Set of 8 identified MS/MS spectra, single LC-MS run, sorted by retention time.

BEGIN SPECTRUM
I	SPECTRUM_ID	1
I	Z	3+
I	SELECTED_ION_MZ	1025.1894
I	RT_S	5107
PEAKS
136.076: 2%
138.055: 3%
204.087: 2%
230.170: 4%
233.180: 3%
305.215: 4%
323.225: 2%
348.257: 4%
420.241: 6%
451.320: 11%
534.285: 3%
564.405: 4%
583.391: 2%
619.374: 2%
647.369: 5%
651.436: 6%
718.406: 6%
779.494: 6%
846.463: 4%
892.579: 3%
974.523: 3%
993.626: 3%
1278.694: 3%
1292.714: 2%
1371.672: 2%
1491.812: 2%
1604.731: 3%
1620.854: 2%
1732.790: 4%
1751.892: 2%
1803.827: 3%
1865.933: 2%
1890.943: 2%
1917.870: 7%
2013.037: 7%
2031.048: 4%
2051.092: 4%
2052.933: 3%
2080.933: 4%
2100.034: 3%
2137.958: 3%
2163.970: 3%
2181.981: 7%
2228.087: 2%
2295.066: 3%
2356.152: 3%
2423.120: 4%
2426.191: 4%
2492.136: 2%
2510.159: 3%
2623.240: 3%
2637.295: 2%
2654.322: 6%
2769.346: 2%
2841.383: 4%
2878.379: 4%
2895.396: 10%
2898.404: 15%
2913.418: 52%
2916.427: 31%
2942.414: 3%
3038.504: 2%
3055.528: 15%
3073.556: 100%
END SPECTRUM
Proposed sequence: [TMTpro]-DNLAQQSFNMEQANYTIQSLK[TMTpro] + a sodium ion in place of a proton (+21.982 Da) (site open)
Assignment confidence: 90%
Protein match: Charged multivesicular body protein 5 (Chmp5, Q4QQV8)
Annotated peaks: imm(Y) (136.076), cleaved tag (305.215), b_1 (420.241), y_1 (451.320), b_2 (534.285), y_2 (564.405), a_3 (619.374), b_3 (647.369), y_3 (651.436), b_4 (718.406), y_4 (779.494), b_5 (846.463), y_5 (892.579), b_6 (974.523), y_6 (993.626), b_11 (1604.731), y_11 (1620.854), b_12 (1732.790), y_12 (1751.892), b_13 (1803.827), y_13 (1865.933), b_14 (1917.870), a_15 (2052.933), b_15 (2080.933), y_15 (2100.034), b_16-H2O (2163.970), b_16 (2181.981), y_16 (2228.087), b_17 (2295.066), y_17 (2356.152), b_18 (2423.120), b_19-H2O (2492.136), b_19 (2510.159), b_20 (2623.240), y_20-NH3 (2637.295), y_20 (2654.322), precursor (3073.556)

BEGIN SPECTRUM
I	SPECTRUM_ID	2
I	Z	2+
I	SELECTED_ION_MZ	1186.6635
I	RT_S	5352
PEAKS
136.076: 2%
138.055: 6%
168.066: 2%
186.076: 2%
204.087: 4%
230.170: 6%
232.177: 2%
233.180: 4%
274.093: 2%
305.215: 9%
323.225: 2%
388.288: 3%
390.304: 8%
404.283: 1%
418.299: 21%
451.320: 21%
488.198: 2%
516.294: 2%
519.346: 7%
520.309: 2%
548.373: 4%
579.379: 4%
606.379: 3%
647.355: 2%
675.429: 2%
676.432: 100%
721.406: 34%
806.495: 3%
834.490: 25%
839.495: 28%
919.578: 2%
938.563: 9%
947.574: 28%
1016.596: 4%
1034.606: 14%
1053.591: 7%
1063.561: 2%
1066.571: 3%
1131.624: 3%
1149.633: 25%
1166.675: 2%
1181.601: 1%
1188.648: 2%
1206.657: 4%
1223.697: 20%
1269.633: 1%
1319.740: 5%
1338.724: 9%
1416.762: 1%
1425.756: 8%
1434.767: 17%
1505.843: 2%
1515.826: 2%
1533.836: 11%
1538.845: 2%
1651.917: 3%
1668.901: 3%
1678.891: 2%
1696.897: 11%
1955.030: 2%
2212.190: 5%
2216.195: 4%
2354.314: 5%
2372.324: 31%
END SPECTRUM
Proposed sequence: [TMTpro]-ITSDLLSN[Deamidated]GIDVYPQK[TMTpro]
Assignment confidence: 99%
Intensity explained: 88%
Annotated peaks: imm(Y) (136.076), cleaved tag (305.215), a_1 (390.304), b_1 (418.299), y_1 (451.320), b_2 (519.346), y_2 (579.379), b_3 (606.379), y_3 (676.432), b_4 (721.406), a_5 (806.495), b_5 (834.490), y_4 (839.495), a_6 (919.578), y_5 (938.563), b_6 (947.574), b_7-H2O (1016.596), b_7 (1034.606), y_6 (1053.591), b_8-H2O (1131.624), b_8 (1149.633), y_7 (1166.675), b_9-H2O (1188.648), b_9 (1206.657), y_8 (1223.697), b_10 (1319.740), y_9 (1338.724), b_11-H2O (1416.762), y_10 (1425.756), b_11 (1434.767), a_12 (1505.843), b_12-H2O (1515.826), b_12 (1533.836), y_11 (1538.845), y_12 (1651.917), a_13 (1668.901), b_13-H2O (1678.891), b_13 (1696.897), y_15 (1955.030), precursor (2372.324)

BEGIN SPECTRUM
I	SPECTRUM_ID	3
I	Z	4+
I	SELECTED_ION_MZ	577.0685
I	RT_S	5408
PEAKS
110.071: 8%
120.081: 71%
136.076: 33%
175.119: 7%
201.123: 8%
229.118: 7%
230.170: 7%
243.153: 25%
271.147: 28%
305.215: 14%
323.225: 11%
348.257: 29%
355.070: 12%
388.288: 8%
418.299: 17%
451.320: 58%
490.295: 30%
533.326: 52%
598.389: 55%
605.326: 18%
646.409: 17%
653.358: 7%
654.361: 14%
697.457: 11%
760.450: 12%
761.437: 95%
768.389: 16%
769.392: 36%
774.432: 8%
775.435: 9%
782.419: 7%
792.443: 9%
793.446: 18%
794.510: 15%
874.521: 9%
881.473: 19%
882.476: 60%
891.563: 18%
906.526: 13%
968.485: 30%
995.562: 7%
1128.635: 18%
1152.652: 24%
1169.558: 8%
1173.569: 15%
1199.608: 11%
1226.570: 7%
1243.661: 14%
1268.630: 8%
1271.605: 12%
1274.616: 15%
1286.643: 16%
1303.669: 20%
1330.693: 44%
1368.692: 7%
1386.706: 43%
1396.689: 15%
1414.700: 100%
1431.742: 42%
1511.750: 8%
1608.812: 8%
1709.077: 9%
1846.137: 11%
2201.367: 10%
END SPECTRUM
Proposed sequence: [TMTpro]-LDLDLTSDSQPPVFK[TMTpro] with a sodium ion in place of a proton (+21.982 Da) (unlocalised)
Assignment confidence: 90%
Annotated peaks: imm(F) (120.081), int(DL-CO) (201.123), int(DL) (229.118), cleaved tag (305.215), b_1 (418.299), y_1 (451.320), b_2 (533.326), y_2 (598.389), b_3 (646.409), y_3 (697.457), b_4 (761.437), y_4 (794.510), b_5 (874.521), y_5 (891.563), b_8 (1199.608), y_8 (1243.661), b_9-H2O (1268.630), b_9 (1286.643), y_9 (1330.693), a_10 (1386.706), b_10-H2O (1396.689), b_10 (1414.700), y_10 (1431.742), b_11 (1511.750), b_12 (1608.812)

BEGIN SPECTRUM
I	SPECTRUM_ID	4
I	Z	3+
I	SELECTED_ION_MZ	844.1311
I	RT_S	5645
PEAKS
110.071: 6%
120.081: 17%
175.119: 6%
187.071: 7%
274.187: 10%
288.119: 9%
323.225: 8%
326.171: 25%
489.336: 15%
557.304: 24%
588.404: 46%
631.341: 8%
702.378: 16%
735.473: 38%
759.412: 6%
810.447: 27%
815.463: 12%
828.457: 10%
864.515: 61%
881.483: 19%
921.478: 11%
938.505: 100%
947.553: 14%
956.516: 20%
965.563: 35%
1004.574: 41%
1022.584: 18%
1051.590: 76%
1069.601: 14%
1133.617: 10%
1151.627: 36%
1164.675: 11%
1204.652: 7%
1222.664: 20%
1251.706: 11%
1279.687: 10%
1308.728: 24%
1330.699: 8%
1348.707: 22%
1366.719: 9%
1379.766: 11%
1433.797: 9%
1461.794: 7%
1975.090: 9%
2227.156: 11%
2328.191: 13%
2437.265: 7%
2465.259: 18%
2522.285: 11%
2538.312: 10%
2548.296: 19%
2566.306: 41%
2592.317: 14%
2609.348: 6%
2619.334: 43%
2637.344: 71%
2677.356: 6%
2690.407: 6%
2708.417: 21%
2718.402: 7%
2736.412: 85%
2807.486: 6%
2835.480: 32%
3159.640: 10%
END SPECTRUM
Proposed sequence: [TMTpro]-AIVFETGEAGSILGAGT[Dehydrated]LPGEVR
Assignment confidence: 85%
Intensity explained: 56%
Annotated peaks: imm(F) (120.081), y_1 (175.119), int(GE) (187.071), y_2 (274.187), int(ETG) (288.119), b_2 (489.336), y_5 (557.304), b_3 (588.404), b_4 (735.473), y_8 (810.447), b_5 (864.515), y_9 (881.483), y_10-NH3 (921.478), y_10 (938.505), b_6-H2O (947.553), b_6 (965.563), b_7-H2O (1004.574), b_7 (1022.584), y_11 (1051.590), b_8-H2O (1133.617), b_8 (1151.627), y_12 (1164.675), b_9-H2O (1204.652), b_9 (1222.664), y_13 (1251.706), b_10 (1279.687), y_14 (1308.728), b_11-H2O (1348.707), b_11 (1366.719), y_15 (1379.766), b_12-H2O (1461.794)

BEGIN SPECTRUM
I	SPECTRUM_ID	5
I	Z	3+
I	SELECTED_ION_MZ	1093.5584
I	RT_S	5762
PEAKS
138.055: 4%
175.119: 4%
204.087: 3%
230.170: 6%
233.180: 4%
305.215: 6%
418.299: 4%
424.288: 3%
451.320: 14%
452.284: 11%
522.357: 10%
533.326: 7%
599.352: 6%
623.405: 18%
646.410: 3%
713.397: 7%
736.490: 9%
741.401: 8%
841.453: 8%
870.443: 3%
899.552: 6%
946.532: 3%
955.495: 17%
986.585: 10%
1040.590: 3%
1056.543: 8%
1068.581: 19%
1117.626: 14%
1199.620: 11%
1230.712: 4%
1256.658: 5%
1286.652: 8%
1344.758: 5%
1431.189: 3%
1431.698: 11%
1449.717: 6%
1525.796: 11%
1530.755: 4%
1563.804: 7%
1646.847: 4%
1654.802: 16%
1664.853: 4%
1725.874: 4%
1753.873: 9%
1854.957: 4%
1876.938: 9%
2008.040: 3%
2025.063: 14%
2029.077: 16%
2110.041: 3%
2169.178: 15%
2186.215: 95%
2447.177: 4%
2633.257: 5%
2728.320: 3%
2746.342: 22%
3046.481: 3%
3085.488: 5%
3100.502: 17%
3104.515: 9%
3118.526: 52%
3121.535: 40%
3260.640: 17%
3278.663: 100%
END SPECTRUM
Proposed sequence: [TMTpro]-LDLWNLNNDTEVPTASISVEGNPALNR, carrying a sodium ion in place of a proton (+21.982 Da) at an undetermined site
Assignment confidence: 90%
Protein match: Cytoplasmic dynein 1 intermediate chain 2 (Dync1i2, Q62871)
Annotated peaks: y_1 (175.119), cleaved tag (305.215), b_1 (418.299), b_2 (533.326), b_3 (646.410), y_7 (741.401), y_8 (870.443), b_5 (946.532), y_10 (1056.543), y_12 (1256.658), y_26(2+) (1431.189), y_26(2+) iso1 (1431.698), y_15 (1525.796), b_11 (1654.802), a_12 (1725.874), b_12 (1753.873), y_18 (1854.957), b_16 (2110.041), y_23 (2447.177), y_24 (2633.257), y_25-H2O (2728.320), y_25 (2746.342), precursor (3278.663)

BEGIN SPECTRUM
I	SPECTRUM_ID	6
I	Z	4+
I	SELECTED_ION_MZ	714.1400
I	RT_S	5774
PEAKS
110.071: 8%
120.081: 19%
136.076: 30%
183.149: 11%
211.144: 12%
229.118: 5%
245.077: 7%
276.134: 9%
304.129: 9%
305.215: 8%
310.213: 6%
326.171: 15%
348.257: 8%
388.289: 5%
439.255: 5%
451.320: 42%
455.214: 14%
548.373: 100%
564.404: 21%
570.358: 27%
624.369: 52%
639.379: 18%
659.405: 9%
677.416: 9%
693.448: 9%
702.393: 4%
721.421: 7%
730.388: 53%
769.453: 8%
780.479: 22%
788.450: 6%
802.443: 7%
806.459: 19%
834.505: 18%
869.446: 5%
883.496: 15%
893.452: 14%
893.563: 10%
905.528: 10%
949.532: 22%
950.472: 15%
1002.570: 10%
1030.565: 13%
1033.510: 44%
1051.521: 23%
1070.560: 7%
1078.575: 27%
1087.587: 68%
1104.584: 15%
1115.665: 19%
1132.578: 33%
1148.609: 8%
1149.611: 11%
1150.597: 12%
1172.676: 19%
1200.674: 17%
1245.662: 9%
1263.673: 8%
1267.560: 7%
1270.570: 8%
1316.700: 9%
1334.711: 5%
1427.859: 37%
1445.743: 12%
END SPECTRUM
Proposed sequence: [TMTpro]-PPAC[Carbamidomethyl]YGTVLAEFQPLVEEPK[TMTpro]
Assignment confidence: 99%
Intensity explained: 54% | Protein match: Albumin (Alb, P02770)
Annotated peaks: imm(F) (120.081), imm(Y) (136.076), int(PL-CO) (183.149), int(PL) (211.144), int(VE) (229.118), int(FQ) (276.134), cleaved tag (305.215), int(PLV) (310.213), int(PLVE) (439.255), y_1 (451.320), int(VEEP) (455.214), y_2 (548.373), b_3 (570.358), y_3-H2O (659.405), y_3 (677.416), a_4 (702.393), b_4 (730.388), y_4-H2O (788.450), y_4 (806.459), b_5 (893.452), y_5 (905.528), b_6 (950.472), b_7-H2O (1033.510), b_7 (1051.521), y_7 (1115.665), b_8-H2O (1132.578), b_8 (1150.597), b_9-H2O (1245.662), b_9 (1263.673), b_10-H2O (1316.700), b_10 (1334.711), b_11-H2O (1445.743)

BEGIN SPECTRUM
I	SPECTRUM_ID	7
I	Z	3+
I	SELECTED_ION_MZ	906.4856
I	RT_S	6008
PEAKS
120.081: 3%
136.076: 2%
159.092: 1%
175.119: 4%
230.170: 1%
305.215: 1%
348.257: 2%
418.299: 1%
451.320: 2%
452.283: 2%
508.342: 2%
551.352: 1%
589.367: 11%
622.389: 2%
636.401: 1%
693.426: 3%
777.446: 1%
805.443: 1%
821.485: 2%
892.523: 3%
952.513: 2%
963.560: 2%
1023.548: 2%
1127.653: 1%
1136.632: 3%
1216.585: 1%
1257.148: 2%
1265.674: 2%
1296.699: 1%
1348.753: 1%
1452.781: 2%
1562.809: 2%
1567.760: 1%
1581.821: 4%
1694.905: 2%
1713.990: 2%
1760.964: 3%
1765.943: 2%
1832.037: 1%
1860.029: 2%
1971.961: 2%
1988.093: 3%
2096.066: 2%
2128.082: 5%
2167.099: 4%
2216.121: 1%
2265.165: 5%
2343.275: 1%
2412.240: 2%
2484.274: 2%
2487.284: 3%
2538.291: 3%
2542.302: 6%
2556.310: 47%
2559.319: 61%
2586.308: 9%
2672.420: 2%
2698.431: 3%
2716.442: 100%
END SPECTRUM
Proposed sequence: [TMTpro]-FVAAQAAVAPAEELAFTDSLITR with a sodium ion in place of a proton (+21.982 Da) (unlocalised)
Assignment confidence: 90%
Protein match: Geranylgeranyl transferase type-2 subunit alpha (Rabggta, Q08602)
Annotated peaks: imm(F) (120.081), y_1 (175.119), cleaved tag (305.215), b_1 (452.283), b_2 (551.352), y_5 (589.367), b_3 (622.389), b_4 (693.426), y_7 (805.443), b_5 (821.485), b_6 (892.523), y_8 (952.513), b_7 (963.560), y_9 (1023.548), y_10 (1136.632), y_11 (1265.674), b_12 (1452.781), y_14-NH3 (1567.760), b_13 (1581.821), b_14 (1694.905), b_15 (1765.943), y_20 (2096.066), y_21 (2167.099), b_19 (2216.121)

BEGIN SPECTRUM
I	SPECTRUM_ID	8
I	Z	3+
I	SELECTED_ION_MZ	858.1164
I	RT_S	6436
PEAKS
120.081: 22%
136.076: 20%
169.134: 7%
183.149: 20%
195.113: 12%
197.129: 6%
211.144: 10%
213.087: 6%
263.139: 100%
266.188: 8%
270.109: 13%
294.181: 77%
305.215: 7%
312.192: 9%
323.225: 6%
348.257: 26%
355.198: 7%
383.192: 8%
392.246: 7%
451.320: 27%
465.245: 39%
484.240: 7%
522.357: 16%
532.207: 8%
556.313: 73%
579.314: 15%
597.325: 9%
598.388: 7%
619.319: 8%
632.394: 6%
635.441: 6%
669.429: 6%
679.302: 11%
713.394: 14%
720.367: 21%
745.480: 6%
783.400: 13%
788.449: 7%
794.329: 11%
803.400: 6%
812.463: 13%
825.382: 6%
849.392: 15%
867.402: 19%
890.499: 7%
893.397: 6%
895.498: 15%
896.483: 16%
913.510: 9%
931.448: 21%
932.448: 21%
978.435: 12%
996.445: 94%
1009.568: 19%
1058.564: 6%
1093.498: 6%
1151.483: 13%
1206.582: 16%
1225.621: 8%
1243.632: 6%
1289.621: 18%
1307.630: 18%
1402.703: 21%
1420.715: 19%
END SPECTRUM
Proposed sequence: [TMTpro]-C[Carbamidomethyl]PGTM[Oxidation]EPITLPDGLTLPPVPF
Assignment confidence: 99%
Intensity explained: 67% | Protein match: Trafficking protein particle complex subunit 9 (Trappc9, E9PU02)
Annotated peaks: imm(F) (120.081), int(PV-CO) (169.134), int(PI-CO) (183.149), int(PP) (195.113), int(PV) (197.129), int(PI) (211.144), int(PD) (213.087), y_2 (263.139), int(PDG) (270.109), int(PPV) (294.181), cleaved tag (305.215), int(PIT) (312.192), int(LPDG) (383.192), b_1 (465.245), int(PDGLT) (484.240), int(PGTM[Oxidation]E) (532.207), y_5 (556.313), int(PDGLTL) (597.325), b_3 (619.319), b_4 (720.367), b_5-CH4SO (803.400), b_5-H2O (849.392), b_5 (867.402), b_6-CH4SO (932.448), b_6-H2O (978.435), b_6 (996.445), b_7 (1093.498), b_8 (1206.582), b_9-CH4SO (1243.632), b_9-H2O (1289.621), b_9 (1307.630), b_10-H2O (1402.703), b_10 (1420.715)

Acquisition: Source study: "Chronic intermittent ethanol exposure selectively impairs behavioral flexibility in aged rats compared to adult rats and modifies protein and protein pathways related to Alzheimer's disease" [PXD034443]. Source species: Rattus norvegicus. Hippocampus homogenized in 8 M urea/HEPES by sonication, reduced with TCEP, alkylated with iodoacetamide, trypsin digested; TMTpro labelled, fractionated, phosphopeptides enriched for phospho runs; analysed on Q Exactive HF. Sample details: material: hippocampus; time: aged (70 weeks old at start); tmt mix: ethanol gavage and water gavage rats; fraction: 3. enzyme=trypsin. Instrument: Q Exactive HF.